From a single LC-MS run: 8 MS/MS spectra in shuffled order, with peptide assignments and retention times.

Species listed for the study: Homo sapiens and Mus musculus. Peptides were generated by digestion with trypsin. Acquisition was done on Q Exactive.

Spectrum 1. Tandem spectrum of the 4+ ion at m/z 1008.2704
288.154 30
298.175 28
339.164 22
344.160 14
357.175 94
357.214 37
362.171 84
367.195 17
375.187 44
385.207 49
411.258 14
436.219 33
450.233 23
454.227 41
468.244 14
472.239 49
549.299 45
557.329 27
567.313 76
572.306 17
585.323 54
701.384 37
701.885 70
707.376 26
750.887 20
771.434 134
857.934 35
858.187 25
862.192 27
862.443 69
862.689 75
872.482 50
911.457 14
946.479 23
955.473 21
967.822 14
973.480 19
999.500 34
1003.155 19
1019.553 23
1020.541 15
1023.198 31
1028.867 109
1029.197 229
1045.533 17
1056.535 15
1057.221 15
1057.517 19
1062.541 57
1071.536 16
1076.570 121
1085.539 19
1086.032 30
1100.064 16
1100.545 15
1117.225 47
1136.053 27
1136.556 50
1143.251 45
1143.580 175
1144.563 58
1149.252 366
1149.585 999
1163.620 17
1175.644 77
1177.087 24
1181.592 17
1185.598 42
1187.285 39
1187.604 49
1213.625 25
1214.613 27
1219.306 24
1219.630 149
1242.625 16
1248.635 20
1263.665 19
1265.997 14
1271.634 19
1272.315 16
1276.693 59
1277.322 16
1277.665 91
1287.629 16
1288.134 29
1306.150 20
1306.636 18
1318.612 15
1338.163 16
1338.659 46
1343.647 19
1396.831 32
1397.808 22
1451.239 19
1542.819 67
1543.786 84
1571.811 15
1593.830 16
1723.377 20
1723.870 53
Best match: TVSSPIPYTPSPSSSRPISPGLSYASHTVGFTPPTSLTR, probability 99%
Peaks accounted for: y33(3+) M+1 1149.585 | y33(3+) 1149.252 | y30(3+) M+1 1029.197 | y7 771.434 | y10 1076.570 | y30(3+) 1028.867 | b4-H2O 357.175 | int(PYT) 362.171 | y11 1175.644 | b6-H2O 567.313 | b17-H2O(2+) 862.443 | y12 1276.693 | y31(3+) 1062.541 | b6 585.323 | b17-H2O 1723.870 | y8 872.482 | int(SSPI) 385.207 | b5 472.239 | b4 375.187 | b35(3+) 1185.598 | b5-H2O 454.227 | b3 288.154 | int(SPI) 298.175 | a6 557.329 | b36(3+) 1214.613 | y13(2+) 707.376 | y35(3+) 1219.306 | b9 946.479 | y9 1019.553 | y33(2+) 1723.377 | y14(2+) 750.887 | int(PIPYT) 572.306 | y37(3+) 1277.322 | y15 1571.811 | int(PYT-H2O) 344.160 | y17(2+) 911.457
tR = 121.8 min

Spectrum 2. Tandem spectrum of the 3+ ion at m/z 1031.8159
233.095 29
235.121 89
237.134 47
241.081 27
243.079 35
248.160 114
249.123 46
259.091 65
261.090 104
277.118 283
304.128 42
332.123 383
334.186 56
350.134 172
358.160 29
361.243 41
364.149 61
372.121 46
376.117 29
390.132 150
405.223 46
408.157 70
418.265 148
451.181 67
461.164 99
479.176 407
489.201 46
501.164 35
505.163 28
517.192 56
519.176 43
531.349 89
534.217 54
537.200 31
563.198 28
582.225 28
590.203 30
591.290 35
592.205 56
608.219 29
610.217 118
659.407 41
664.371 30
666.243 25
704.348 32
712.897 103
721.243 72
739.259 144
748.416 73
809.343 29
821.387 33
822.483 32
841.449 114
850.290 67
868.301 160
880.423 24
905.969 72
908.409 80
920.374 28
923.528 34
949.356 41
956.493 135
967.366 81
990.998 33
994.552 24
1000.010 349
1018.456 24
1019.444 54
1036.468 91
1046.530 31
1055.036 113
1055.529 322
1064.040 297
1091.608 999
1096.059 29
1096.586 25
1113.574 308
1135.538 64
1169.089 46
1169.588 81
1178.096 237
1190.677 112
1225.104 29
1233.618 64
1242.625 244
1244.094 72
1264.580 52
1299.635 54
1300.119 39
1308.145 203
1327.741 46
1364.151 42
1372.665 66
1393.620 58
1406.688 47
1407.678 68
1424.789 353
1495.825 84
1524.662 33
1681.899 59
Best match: DSFEMEEVQSTEGEAPHVPATYQLGLTK, probability 99%
Peaks accounted for: y10 1091.608 | b4 479.176 | b3-H2O 332.123 | y13 1424.789 | y19(2+) 1000.010 | y20-NH3(2+) 1055.529 | y21(2+) 1113.574 | y20(2+) 1064.040 | int(FE) 277.118 | y23(2+) 1242.625 | y22(2+) 1178.096 | y24(2+) 1308.145 | b3 350.134 | b7 868.301 | int(EME) 390.132 | y4 418.265 | b6 739.259 | y18(2+) 956.493 | b5 610.217 | y16(2+) 841.449 | y2 248.160 | y20-H2O(2+) 1055.036 | y11 1190.677 | int(EM) 261.090 | y13(2+) 712.897 | b4-H2O 461.164 | y5 531.349 | int(PH) 235.121 | y14 1495.825 | b8 967.366 | y22-NH3(2+) 1169.588 | y14(2+) 748.416 | y17(2+) 905.969 | b6-H2O 721.243 | int(FEM) 408.157 | b7-H2O 850.290 | a4 451.181 | y25(2+) 1372.665 | int(EE) 259.091 | y23-H2O(2+) 1233.618 | int(SFE) 364.149 | y16 1681.899 | b5-H2O 592.205 | int(PHV) 334.186 | int(HV) 237.134 | int(MEEV) 489.201 | int(APHV) 405.223 | y12 1327.741 | int(EME-H2O) 372.121 | y22-H2O(2+) 1169.089 | int(FE-CO) 249.123 | int(EMEE) 519.176 | y25-NH3(2+) 1364.151 | y6 659.407 | y3 361.243 | b8-H2O 949.356 | int(EM-H2O) 243.079 | y19-H2O(2+) 990.998 | int(FEME) 537.200 | y12(2+) 664.371 | int(EM-CO) 233.095 | int(EEV) 358.160 | a5 582.225 | int(EE-H2O) 241.081 | y9 994.552
tR = 125.3 min

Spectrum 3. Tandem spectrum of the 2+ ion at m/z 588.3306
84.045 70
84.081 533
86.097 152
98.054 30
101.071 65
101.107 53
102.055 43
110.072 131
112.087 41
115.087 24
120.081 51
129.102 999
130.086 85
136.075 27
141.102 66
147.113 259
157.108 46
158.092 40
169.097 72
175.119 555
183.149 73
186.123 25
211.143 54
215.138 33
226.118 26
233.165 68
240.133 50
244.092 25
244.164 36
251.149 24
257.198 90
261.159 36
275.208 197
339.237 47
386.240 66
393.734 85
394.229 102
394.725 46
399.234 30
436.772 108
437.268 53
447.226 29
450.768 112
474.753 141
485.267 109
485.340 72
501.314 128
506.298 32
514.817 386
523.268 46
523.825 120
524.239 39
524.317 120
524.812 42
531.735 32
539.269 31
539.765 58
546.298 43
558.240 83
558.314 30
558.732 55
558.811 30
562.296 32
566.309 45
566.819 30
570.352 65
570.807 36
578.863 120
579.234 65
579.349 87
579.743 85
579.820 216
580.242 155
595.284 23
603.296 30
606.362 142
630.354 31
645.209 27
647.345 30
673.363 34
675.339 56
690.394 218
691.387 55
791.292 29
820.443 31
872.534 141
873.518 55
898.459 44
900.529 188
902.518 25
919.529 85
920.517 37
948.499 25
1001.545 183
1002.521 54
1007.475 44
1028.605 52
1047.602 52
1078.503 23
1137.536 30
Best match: LFEREPTKR, probability 95%
Peaks accounted for: y1 175.119 | imm(K-NH3) 84.081 | parent-NH3(2+) 579.820 | b8 1001.545 | imm(L/I) 86.097 | y4 501.314 | y6(2+) 393.734 | imm(E-H2O) 84.045 | a2 233.165 | b5 675.339 | imm(K) 101.107 | imm(F) 120.081 | y1-H2O 157.108 | y8-NH3(2+) 523.268 | y7-NH3 898.459 | b4 546.298 | imm(E) 102.055 | imm(R-NH3) 112.087 | y1-NH3 158.092 | b2 261.159 | y5 630.354 | a5 647.345
Likely also present: RLEYKPIKK, 2+, precursor 587.87. Ions: y1 147.113 | y2 275.208 | b3 399.234 | y4 485.340 | b4 562.296 | b5 690.394 | b7 900.529
tR = 29.8 min

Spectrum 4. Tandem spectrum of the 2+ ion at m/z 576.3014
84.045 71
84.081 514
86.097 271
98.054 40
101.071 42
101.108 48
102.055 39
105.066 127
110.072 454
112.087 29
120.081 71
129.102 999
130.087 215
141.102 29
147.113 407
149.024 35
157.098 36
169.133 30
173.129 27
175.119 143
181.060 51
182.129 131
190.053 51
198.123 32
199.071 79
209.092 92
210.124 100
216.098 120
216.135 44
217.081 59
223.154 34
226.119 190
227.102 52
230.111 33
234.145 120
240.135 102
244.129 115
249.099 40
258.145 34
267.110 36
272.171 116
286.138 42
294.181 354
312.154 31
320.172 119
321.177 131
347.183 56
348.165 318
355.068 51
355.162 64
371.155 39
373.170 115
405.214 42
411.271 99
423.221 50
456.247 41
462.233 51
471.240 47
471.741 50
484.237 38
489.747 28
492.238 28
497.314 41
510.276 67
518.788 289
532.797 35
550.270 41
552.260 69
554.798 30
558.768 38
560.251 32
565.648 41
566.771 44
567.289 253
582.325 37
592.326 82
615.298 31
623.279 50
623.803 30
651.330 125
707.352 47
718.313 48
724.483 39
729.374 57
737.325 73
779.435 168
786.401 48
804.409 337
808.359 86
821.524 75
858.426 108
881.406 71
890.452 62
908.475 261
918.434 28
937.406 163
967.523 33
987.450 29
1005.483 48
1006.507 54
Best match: DKEKVEEFK, probability 99%
Peaks accounted for: y1-H2O 129.102 | imm(K-NH3) 84.081 | y1 147.113 | y2 294.181 | y8(2+) 518.788 | y7 908.475 | parent-H2O(2+) 567.289 | y1-NH3 130.087 | b2-H2O 226.119 | y6 779.435 | y5 651.330 | b3 373.170 | b2 244.129 | b7 858.426 | imm(F) 120.081 | imm(E-H2O) 84.045 | y4 552.260 | y8-NH3(2+) 510.276 | b3-H2O 355.162 | y7-H2O 890.452 | b6 729.374 | b2-NH3 227.102 | y3 423.221 | imm(K) 101.108 | b8 1005.483 | a2 216.135 | y3-H2O 405.214 | imm(E) 102.055 | b4-NH3 484.237 | b5-H2O 582.325
tR = 28.5 min

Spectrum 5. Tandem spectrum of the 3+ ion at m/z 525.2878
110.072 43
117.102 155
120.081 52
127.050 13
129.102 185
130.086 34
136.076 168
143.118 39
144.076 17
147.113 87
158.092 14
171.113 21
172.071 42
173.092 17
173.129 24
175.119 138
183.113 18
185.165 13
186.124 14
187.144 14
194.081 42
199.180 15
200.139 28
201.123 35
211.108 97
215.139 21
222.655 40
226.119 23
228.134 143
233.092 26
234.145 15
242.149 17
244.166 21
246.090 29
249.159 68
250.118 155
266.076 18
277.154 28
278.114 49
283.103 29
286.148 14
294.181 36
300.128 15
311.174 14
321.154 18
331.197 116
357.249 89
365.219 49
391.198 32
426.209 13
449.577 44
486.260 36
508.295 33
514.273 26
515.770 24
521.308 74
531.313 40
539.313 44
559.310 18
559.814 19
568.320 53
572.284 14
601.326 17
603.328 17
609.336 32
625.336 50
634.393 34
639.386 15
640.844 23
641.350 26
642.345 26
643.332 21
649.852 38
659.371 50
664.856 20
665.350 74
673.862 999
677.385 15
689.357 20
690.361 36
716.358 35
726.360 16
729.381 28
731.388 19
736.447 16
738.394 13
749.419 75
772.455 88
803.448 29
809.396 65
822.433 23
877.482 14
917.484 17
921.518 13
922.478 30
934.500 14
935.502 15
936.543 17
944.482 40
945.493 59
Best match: VQPGDRVNVTGIYR, probability 99%
Peaks accounted for: y12(2+) 673.862 | imm(Y) 136.076 | b2 228.134 | y1 175.119 | b2-NH3 211.108 | y12-NH3(2+) 665.350 | y11(2+) 625.336 | y12(3+) 449.577 | y9(2+) 539.313 | y5 609.336 | y13-NH3(2+) 729.381 | a2 200.139 | y12-H2O(2+) 664.856 | y2-NH3 321.154 | y1-NH3 158.092 | int(PGDR) 426.209 | y8 921.518
Likely also present: NGQDLGVAFK, 2+, precursor 524.78. Ions: y1 147.113 | b2 172.071 | y2 294.181 | b3 300.128 | y3 365.219 | y5 521.308 | y6 634.393 | y7 749.419 | y8 877.482 | y9 934.500
tR = 70.9 min

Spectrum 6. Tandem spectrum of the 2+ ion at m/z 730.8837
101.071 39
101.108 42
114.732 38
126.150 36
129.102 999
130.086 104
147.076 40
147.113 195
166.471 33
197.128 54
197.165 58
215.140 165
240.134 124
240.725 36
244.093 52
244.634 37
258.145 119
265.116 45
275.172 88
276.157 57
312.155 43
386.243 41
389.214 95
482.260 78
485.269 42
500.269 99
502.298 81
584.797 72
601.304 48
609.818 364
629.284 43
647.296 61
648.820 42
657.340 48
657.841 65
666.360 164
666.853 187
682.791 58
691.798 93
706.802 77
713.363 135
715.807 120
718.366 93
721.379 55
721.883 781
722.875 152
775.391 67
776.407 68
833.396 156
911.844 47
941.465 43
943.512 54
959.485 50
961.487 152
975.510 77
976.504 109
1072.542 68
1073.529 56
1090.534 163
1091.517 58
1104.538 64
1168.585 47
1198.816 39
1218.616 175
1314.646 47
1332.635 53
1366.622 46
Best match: EIKEKDSELNQK, probability 99%
Peaks accounted for: y1-H2O 129.102 | parent-H2O(2+) 721.883 | y10(2+) 609.818 | y1 147.113 | y10 1218.616 | a2 215.140 | y11(2+) 666.360 | y9 1090.534 | y7 833.396 | y8 961.487 | y2-NH3 258.145 | y1-NH3 130.086 | b4 500.269 | y3 389.214 | y6 718.366 | y2 275.172 | y4 502.298 | b4-H2O 482.260 | b10-H2O(2+) 584.797 | b9 1072.542 | b11(2+) 657.841 | y10-NH3(2+) 601.304 | b11 1314.646 | b10-H2O 1168.585 | b8-H2O 941.465 | imm(K) 101.108 | y4-NH3 485.269 | b11-H2O(2+) 648.820 | imm(Q) 101.071
tR = 25.9 min

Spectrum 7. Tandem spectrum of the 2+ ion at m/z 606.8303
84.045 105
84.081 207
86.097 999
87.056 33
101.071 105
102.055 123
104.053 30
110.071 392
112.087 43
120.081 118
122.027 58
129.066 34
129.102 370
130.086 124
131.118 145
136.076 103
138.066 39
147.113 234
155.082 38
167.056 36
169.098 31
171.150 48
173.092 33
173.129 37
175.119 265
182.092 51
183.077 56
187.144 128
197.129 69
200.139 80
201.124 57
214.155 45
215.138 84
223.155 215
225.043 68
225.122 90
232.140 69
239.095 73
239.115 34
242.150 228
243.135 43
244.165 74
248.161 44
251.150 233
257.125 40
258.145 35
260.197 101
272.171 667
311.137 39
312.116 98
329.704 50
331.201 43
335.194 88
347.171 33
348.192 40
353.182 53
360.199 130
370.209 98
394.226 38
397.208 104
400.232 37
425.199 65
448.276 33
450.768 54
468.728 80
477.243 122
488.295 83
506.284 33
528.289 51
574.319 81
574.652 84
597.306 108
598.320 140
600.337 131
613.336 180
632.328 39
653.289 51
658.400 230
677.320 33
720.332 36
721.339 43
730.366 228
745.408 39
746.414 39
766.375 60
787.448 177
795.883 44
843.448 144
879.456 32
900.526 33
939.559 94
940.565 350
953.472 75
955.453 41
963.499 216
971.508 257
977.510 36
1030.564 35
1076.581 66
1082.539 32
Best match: LQQLMAQQPR, probability 99%
Peaks accounted for: imm(L/I) 86.097 | y2 272.171 | y1 175.119 | y8 971.508 | y6 730.366 | b2 242.150 | y7 843.448 | parent-NH3(2+) 598.320 | b5-NH3 597.306 | imm(Q) 101.071 | imm(Q-NH3) 84.045 | b3 370.209 | b2-NH3 225.122 | b3-NH3 353.182 | y4 528.289 | a2 214.155 | imm(R-NH3) 112.087 | y3 400.232 | y9-NH3 1082.539 | imm(M) 104.053
tR = 58.6 min

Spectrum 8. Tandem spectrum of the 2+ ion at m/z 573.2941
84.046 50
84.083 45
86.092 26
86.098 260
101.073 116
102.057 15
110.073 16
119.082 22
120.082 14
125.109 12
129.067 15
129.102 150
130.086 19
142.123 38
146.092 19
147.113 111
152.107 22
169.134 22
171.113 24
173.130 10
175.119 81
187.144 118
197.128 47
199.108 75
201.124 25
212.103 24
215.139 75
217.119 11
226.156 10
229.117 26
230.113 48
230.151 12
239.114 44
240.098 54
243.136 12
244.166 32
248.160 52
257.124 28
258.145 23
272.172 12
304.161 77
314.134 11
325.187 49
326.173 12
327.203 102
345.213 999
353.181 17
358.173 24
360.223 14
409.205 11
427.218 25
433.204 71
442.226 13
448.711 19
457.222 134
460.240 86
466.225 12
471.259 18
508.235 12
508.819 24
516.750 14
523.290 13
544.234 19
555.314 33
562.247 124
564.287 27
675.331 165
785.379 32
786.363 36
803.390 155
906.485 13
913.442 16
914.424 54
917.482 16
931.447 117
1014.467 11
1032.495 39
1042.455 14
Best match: LTQQLEEER, probability 99%
Peaks accounted for: imm(L/I) 86.098 | y5 675.331 | y6 803.390 | y7-H2O(2+) 457.222 | y4 562.247 | a2 187.144 | y7 931.447 | y1 175.119 | y2 304.161 | b2 215.139 | y3 433.204 | y7-NH3 914.424 | b3-H2O 325.187 | b2-H2O 197.128 | y8 1032.495 | y6-NH3 786.363 | y6-H2O 785.379 | parent-H2O(2+) 564.287 | int(TQQ) 358.173 | y4-H2O 544.234 | b4 471.259 | y7-H2O 913.442 | y8(2+) 516.750 | y7(2+) 466.225 | y8-NH3(2+) 508.235 | b3-NH3 326.173
tR = 46.3 min